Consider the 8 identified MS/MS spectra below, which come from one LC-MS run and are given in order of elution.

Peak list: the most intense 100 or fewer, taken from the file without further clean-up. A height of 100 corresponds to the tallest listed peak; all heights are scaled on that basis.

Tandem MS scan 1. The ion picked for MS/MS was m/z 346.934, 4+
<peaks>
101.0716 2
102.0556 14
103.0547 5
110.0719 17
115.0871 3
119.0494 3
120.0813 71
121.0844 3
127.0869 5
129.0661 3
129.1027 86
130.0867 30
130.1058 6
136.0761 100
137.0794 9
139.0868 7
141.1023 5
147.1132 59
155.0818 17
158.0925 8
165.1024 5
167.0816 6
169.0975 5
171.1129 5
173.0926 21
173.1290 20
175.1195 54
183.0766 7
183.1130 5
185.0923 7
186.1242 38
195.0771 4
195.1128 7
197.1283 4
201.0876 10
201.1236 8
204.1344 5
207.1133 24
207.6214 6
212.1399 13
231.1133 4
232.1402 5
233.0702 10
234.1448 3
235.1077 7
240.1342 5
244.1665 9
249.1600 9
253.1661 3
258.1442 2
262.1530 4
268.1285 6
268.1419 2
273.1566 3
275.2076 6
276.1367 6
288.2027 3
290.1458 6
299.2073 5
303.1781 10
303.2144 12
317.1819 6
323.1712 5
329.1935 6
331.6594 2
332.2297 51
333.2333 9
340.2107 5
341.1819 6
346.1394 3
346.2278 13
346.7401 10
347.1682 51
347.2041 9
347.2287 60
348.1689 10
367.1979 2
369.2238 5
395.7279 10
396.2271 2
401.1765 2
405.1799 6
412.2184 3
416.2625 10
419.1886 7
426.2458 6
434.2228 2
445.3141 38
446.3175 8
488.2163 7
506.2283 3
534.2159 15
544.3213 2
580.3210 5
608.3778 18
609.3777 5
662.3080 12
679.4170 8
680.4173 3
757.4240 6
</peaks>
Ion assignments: {"147.1132": "y1", "275.2076": "y2", "332.2297": "y3", "445.3141": "y4", "608.3778": "y5", "679.4170": "y6", "340.2107": "y6^2", "276.1367": "b2", "405.1799": "b3", "506.2283": "b4", "129.1027": "y1-18", "130.0867": "y1-17", "395.7279": "y7-18^2", "212.1399": "b2-64", "341.1819": "b3-64", "488.2163": "b4-18", "299.2073": "int(LGK)", "102.0556": "imm(E)", "136.0761": "imm(Y)", "130.1058": "y1-18 13C", "137.0794": "imm(Y) 13C", "333.2333": "y3 13C", "396.2271": "y7-18^2 13C", "446.3175": "y4 13C", "609.3777": "y5 13C", "680.4173": "y6 13C"}
Top candidate: M[+15.9949]KETAEAYLGKK
Confidence in the match: near certain, 99%
Alternative assignments: -

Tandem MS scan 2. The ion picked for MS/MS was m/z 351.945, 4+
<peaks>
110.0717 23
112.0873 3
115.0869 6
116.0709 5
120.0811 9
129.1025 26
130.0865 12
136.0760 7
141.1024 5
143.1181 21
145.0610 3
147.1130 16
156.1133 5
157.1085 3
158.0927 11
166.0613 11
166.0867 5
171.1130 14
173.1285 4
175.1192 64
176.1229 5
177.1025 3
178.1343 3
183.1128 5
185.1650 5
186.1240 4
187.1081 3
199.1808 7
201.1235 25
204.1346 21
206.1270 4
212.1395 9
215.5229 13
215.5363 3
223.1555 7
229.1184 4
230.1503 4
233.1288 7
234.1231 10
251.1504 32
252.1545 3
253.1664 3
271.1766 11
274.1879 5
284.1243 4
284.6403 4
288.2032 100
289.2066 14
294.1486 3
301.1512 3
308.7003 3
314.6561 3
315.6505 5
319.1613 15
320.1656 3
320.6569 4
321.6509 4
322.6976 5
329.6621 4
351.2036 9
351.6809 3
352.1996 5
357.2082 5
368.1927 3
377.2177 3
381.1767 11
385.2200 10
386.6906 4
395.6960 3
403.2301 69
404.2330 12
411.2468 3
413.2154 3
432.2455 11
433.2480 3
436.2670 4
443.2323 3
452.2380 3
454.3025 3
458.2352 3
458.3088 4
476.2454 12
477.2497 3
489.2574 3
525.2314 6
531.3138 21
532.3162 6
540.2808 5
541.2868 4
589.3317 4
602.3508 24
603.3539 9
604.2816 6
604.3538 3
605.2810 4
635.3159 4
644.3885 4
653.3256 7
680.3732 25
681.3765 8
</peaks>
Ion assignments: {"175.1192": "y1", "288.2032": "y2", "403.2301": "y3", "251.1504": "b2", "644.3885": "b6", "322.6976": "b6^2", "452.2380": "b9^2", "157.1085": "y1-18", "158.0927": "y1-17", "271.1766": "y2-17", "385.2200": "y3-18", "443.2323": "b9-18^2", "223.1555": "a2", "284.1243": "int(PAD)", "381.1767": "int(PPAD)", "525.2314": "int(PPADSG)", "110.0717": "imm(H)", "112.0873": "imm(R-17)", "176.1229": "y1 13C", "252.1545": "b2 13C", "289.2066": "y2 13C", "404.2330": "y3 13C"}
Top candidate: LHKPPADSGVDLR
Confidence in the match: near certain, 99%
Alternative assignments: -

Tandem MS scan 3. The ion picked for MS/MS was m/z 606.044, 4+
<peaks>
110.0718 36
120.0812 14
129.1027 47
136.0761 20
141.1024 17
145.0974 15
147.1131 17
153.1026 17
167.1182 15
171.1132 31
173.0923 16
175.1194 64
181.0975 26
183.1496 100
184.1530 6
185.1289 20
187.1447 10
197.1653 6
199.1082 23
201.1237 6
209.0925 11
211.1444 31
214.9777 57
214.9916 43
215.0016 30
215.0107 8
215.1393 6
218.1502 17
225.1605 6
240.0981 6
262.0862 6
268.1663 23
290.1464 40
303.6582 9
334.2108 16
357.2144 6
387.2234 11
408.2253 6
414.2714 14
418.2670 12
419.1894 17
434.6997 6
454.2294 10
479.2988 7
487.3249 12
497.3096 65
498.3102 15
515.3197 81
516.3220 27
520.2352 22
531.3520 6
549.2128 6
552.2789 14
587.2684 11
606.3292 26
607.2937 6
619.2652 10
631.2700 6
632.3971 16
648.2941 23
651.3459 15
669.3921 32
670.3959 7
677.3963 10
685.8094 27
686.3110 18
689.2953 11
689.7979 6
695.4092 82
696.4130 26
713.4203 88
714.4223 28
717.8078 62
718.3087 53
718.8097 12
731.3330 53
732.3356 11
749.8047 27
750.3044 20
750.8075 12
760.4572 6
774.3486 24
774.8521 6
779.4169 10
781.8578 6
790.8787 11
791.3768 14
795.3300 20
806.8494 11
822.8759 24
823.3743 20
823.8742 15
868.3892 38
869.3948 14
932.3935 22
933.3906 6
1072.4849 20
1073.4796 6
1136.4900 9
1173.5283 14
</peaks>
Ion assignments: {"175.1194": "y1", "290.1464": "y2", "419.1894": "y3", "520.2352": "y4", "648.2941": "y5", "795.3300": "y6", "932.3935": "y7", "1136.4900": "y9", "619.2652": "y10^2", "749.8047": "y13^2", "414.2714": "b4", "515.3197": "b5", "713.4203": "b7", "357.2144": "b7^2", "631.2700": "y5-17", "731.3330": "y6-64", "868.3892": "y7-64", "1072.4849": "y9-64", "1173.5283": "y10-64", "587.2684": "y10-64^2", "717.8078": "y13-64^2", "225.1605": "b2-17", "497.3096": "b5-18", "695.4092": "b7-18", "487.3249": "a5", "262.0862": "int(GGM[+15.9949])", "268.1663": "int(PLG)", "387.2234": "int(LTAT)", "110.0718": "imm(H)", "120.0812": "imm(F)", "498.3102": "b5-18 13C", "516.3220": "b5 13C", "696.4130": "b7-18 13C", "714.4223": "b7 13C", "718.3087": "y13-64^2 13C", "718.8097": "y13-64^2 13C2", "732.3356": "y6-64 13C", "750.3044": "y13^2 13C", "750.8075": "y13^2 13C2", "869.3948": "y7-64 13C", "933.3906": "y7 13C", "1073.4796": "y9-64 13C"}
Top candidate: KLTATPTPLGGM[+15.9949]TGFHM[+15.9949]QTEDR
Confidence in the match: near certain, 99%
Alternative assignments: -
Probably mixed in: TAIHEVM[+15.9949]EQQTISIAK (3+, m/z 605.65): y1 147.1131, b2 173.0923, y2 218.1502, y4 418.2670, y5 531.3520, b5 552.2789, y6 632.3971, b6 651.3459, y7 760.4572

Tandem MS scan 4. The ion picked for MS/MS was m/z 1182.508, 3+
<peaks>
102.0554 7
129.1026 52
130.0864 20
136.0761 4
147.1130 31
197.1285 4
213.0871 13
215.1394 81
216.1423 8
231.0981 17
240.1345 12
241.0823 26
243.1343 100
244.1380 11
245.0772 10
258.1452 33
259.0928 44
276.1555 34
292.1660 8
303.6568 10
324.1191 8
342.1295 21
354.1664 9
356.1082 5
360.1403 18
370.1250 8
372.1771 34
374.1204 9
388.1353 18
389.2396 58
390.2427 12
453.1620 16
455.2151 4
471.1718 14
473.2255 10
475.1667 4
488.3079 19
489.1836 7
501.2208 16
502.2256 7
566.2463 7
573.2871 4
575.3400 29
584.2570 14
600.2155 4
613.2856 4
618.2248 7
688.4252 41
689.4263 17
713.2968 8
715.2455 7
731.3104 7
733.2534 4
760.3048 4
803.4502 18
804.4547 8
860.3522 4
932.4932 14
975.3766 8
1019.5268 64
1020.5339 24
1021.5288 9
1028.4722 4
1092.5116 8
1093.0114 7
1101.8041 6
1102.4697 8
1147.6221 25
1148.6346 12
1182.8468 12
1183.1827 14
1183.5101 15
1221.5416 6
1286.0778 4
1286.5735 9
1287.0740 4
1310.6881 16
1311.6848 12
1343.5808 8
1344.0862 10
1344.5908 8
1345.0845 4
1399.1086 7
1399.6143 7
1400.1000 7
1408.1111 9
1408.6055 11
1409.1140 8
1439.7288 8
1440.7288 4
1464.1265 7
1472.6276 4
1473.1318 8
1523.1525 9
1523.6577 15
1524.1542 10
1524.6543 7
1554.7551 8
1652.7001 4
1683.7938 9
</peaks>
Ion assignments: {"147.1130": "y1", "276.1555": "y2", "389.2396": "y3", "488.3079": "y4", "575.3400": "y5", "688.4252": "y6", "803.4502": "y7", "932.4932": "y8", "1019.5268": "y9", "1147.6221": "y10", "1310.6881": "y11", "1439.7288": "y12", "1554.7551": "y13", "1683.7938": "y14", "1028.4722": "y17^2", "1092.5116": "y18^2", "1286.0778": "y21^2", "1343.5808": "y22^2", "1408.1111": "y23^2", "1472.6276": "y24^2", "1523.1525": "y25^2", "1101.8041": "y27^3", "243.1343": "b2", "372.1771": "b3", "501.2208": "b4", "731.3104": "b6", "860.3522": "b7", "975.3766": "b8", "129.1026": "y1-18", "130.0864": "y1-17", "258.1452": "y2-18", "1399.1086": "y23-18^2", "1464.1265": "y24-17^2", "354.1664": "b3-18", "584.2570": "b5-18", "713.2968": "b6-18", "215.1394": "a2", "473.2255": "a4", "213.0871": "int(ET-18)", "231.0981": "int(ET)", "241.0823": "int(EE-18)", "245.0772": "int(ED)", "259.0928": "int(EE)", "292.1660": "int(YK)", "342.1295": "int(EET-18)", "356.1082": "int(EED-18)", "360.1403": "int(EET)", "370.1250": "int(EEE-18)", "374.1204": "int(EED)", "388.1353": "int(EEE)", "475.1667": "int(TEED)", "489.1836": "int(EEET)", "102.0554": "imm(E)", "136.0761": "imm(Y)", "216.1423": "a2 13C", "244.1380": "b2 13C", "390.2427": "y3 13C", "502.2256": "b4 13C", "689.4263": "y6 13C", "804.4547": "y7 13C", "1020.5339": "y9 13C", "1021.5288": "y9 13C2", "1093.0114": "y18^2 13C", "1148.6346": "y10 13C", "1286.5735": "y21^2 13C", "1287.0740": "y21^2 13C2", "1311.6848": "y11 13C", "1344.0862": "y22^2 13C", "1344.5908": "y22^2 13C2", "1345.0845": "y22^2 13C3", "1399.6143": "y23-18^2 13C", "1408.6055": "y23^2 13C", "1409.1140": "y23^2 13C2", "1440.7288": "y12 13C", "1473.1318": "y24^2 13C", "1523.6577": "y25^2 13C", "1524.1542": "y25^2 13C2", "1524.6543": "y25^2 13C3"}
Top candidate: LEEETEEDEEEKEQDEDEYKSEDLSVLEK
Confidence in the match: near certain, 99%
Alternative assignments: -

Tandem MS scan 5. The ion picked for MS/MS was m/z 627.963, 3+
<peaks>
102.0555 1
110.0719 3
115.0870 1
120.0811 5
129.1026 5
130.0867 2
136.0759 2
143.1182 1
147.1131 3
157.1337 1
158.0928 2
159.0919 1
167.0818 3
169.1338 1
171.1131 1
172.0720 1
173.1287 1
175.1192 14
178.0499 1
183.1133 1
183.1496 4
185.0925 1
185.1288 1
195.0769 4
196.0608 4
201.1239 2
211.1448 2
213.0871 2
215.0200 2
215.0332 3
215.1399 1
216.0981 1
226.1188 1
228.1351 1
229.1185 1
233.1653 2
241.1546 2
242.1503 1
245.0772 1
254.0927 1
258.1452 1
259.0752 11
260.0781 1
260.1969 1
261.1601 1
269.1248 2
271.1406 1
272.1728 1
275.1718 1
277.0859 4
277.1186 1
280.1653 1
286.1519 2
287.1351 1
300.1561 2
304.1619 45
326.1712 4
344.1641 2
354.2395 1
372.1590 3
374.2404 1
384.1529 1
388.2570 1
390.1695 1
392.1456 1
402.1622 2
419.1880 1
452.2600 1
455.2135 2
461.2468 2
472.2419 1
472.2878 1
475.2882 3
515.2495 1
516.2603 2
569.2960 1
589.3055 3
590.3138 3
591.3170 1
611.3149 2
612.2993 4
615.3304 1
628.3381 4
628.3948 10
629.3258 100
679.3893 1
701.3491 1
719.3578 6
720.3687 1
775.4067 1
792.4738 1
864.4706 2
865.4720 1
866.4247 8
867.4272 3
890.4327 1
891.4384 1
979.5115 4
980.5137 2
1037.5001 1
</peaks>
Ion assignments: {"175.1192": "y1", "461.2468": "y4", "589.3055": "y5", "775.4067": "y7", "890.4327": "y8", "1037.5001": "y9", "172.0720": "b2", "271.1406": "b3", "158.0928": "y1-17", "286.1519": "y2-17", "102.0555": "imm(E)", "120.0811": "imm(F)", "891.4384": "y8 13C"}
Top candidate: NGVQAM[+15.9949]VEFDSVQSAQR
Confidence in the match: very likely, 90%
Alternative assignments: -

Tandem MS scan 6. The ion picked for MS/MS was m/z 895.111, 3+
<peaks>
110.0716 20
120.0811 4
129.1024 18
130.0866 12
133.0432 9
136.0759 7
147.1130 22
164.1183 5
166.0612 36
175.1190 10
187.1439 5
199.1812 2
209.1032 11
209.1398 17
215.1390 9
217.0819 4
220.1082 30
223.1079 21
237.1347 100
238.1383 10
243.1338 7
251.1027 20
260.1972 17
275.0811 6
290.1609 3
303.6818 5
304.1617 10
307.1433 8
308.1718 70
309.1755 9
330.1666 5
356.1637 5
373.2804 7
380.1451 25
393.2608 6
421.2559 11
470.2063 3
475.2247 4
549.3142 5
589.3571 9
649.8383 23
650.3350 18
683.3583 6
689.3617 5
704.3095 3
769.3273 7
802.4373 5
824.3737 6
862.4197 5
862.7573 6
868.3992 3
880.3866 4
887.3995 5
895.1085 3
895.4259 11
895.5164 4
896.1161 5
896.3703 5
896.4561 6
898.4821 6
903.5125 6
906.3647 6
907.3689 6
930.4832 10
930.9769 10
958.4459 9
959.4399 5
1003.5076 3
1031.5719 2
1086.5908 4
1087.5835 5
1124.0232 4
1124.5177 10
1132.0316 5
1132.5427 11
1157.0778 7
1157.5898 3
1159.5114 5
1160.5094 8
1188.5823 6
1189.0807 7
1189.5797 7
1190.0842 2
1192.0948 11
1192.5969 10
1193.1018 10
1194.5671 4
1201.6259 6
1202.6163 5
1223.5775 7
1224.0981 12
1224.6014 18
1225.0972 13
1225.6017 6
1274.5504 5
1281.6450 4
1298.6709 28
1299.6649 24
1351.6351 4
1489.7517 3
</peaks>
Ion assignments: {"147.1130": "y1", "260.1972": "y2", "373.2804": "y3", "187.1439": "y3^2", "589.3571": "y5", "903.5125": "y8", "1031.5719": "y9", "1489.7517": "y13", "930.4832": "y16^2", "1132.0316": "y19^2", "1188.5823": "y20^2", "1224.0981": "y21^2", "237.1347": "b2", "308.1718": "b3", "421.2559": "b4", "549.3142": "b5", "824.3737": "b7", "1194.5671": "b10", "129.1024": "y1-18", "130.0866": "y1-17", "898.4821": "y16-64^2", "1192.0948": "y21-64^2", "290.1609": "b3-18", "209.1398": "a2", "393.2608": "a4", "895.1085": "parent^3", "209.1032": "int(HA)", "215.1390": "int(EL-28)", "217.0819": "int(SE)", "243.1338": "int(EL)", "330.1666": "int(SEL)", "110.0716": "imm(H)", "133.0432": "imm(C(cam))", "238.1383": "b2 13C", "309.1755": "b3 13C", "930.9769": "y16^2 13C", "1132.5427": "y19^2 13C", "1189.0807": "y20^2 13C", "1189.5797": "y20^2 13C2", "1190.0842": "y20^2 13C3", "1192.5969": "y21-64^2 13C", "1193.1018": "y21-64^2 13C2", "1224.6014": "y21^2 13C", "1225.0972": "y21^2 13C2", "1225.6017": "y21^2 13C3"}
Top candidate: VHAIQC[+57.0215]DVRDPDM[+15.9949]VQNTVSELIK
Confidence in the match: near certain, 99%
Alternative assignments: -

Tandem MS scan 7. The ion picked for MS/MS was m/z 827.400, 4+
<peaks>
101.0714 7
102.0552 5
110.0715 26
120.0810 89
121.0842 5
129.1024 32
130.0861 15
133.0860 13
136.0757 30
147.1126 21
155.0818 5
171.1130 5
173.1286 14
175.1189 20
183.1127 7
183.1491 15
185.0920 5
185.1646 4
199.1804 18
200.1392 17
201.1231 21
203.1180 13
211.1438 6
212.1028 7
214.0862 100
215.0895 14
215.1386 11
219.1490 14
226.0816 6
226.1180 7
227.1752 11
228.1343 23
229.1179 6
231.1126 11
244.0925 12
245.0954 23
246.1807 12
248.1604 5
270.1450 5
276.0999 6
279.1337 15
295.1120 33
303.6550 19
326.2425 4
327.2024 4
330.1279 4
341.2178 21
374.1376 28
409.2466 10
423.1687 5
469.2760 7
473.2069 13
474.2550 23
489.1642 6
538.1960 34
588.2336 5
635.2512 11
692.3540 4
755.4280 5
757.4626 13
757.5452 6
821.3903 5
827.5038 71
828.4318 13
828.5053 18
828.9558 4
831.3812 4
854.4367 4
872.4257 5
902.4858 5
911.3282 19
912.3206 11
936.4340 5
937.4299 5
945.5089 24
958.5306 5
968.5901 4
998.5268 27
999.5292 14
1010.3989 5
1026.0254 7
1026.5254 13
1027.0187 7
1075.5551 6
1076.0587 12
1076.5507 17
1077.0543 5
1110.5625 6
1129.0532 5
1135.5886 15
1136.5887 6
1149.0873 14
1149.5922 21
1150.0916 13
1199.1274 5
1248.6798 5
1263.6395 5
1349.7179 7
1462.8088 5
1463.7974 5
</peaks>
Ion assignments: {"147.1126": "y1", "246.1807": "y2", "409.2466": "y3", "998.5268": "y8", "1135.5886": "y9", "1248.6798": "y10", "1349.7179": "y11", "1462.8088": "y12", "1026.0254": "y17^2", "1075.5551": "y18^2", "1149.0873": "y19^2", "295.1120": "b2", "423.1687": "b3", "538.1960": "b4", "635.2512": "b5", "911.3282": "b7", "1010.3989": "b8", "129.1024": "y1-18", "130.0861": "y1-17", "902.4858": "y15-17^2", "231.1126": "b2-64", "330.1279": "int(VDD)", "374.1376": "int(PM[+15.9949]E)", "473.2069": "int(PM[+15.9949]EV)", "489.1642": "int(DPM[+15.9949]E)", "101.0714": "imm(Q)", "102.0552": "imm(E)", "110.0715": "imm(H)", "120.0810": "imm(F)", "136.0757": "imm(Y)", "121.0842": "imm(F) 13C", "999.5292": "y8 13C", "1026.5254": "y17^2 13C", "1027.0187": "y17^2 13C2", "1076.0587": "y18^2 13C", "1136.5887": "y9 13C", "1149.5922": "y19^2 13C", "1150.0916": "y19^2 13C2"}
Top candidate: FM[+15.9949]QDPM[+15.9949]EVFVDDETKLTLHGLQQYYVK
Confidence in the match: near certain, 99%
Alternative assignments: -

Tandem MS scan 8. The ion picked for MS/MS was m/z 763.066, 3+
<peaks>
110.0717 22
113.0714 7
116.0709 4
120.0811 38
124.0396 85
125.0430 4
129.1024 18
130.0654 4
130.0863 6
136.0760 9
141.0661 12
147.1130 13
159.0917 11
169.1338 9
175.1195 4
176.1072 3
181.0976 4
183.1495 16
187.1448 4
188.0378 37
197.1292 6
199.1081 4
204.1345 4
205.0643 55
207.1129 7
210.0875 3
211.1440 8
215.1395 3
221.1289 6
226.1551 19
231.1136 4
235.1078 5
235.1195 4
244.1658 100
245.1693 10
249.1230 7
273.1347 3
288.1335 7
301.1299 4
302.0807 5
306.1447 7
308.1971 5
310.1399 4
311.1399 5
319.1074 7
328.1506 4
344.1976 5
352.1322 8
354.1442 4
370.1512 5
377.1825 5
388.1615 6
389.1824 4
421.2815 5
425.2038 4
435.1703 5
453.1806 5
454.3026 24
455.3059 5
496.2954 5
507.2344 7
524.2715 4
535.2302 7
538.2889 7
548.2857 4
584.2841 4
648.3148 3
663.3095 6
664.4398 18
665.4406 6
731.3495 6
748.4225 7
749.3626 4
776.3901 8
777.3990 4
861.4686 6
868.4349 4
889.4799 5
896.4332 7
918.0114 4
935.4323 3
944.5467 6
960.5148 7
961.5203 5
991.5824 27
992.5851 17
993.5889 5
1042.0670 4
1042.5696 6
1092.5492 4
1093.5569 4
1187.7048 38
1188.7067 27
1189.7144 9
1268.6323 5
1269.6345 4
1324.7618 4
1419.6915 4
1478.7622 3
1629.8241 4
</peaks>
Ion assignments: {"147.1130": "y1", "244.1658": "y2", "454.3026": "y4", "664.4398": "y6", "991.5824": "y9", "496.2954": "y9^2", "1187.7048": "y11", "1324.7618": "y12", "861.4686": "y15^2", "918.0114": "y16^2", "1042.0670": "y18^2", "205.0643": "b2", "352.1322": "b3", "453.1806": "b4", "129.1024": "y1-18", "130.0863": "y1-17", "226.1551": "y2-18", "141.0661": "b2-64", "288.1335": "b3-64", "389.1824": "b4-64", "435.1703": "b4-18", "169.1338": "int(PV-28)", "181.0976": "int(PT-18)", "183.1495": "int(PL-28)", "187.1448": "int(TL-28)", "197.1292": "int(PV)", "199.1081": "int(PT)", "207.1129": "int(FS-28)", "211.1440": "int(PL)", "215.1395": "int(TL)", "221.1289": "int(FT-28)", "231.1136": "int(FT-18)", "235.1078": "int(FS)", "235.1195": "int(HP)", "249.1230": "int(FT)", "273.1347": "int(YH-28)", "301.1299": "int(YH)", "308.1971": "int(PLP)", "310.1399": "int(PTE-18)", "328.1506": "int(PTE)", "370.1512": "int(SYH-18)", "388.1615": "int(SYH)", "421.2815": "int(PLPI)", "425.2038": "int(PTEP)", "524.2715": "int(PVPTE)", "535.2302": "int(FSYH)", "538.2889": "int(PTEPL)", "110.0717": "imm(H)", "120.0811": "imm(F)", "136.0760": "imm(Y)", "245.1693": "y2 13C", "455.3059": "y4 13C", "665.4406": "y6 13C", "992.5851": "y9 13C", "993.5889": "y9 13C2", "1042.5696": "y18^2 13C", "1188.7067": "y11 13C", "1189.7144": "y11 13C2"}
Top candidate: GM[+15.9949]FTLFSYHPVPTEPLPIPK
Confidence in the match: near certain, 99%
Alternative assignments: -

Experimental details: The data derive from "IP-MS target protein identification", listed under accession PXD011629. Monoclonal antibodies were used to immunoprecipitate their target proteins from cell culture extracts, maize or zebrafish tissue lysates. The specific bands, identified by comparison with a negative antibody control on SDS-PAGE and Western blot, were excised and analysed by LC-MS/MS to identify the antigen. The peptides result from digestion with trypsin. Which fragmentation method? HCD.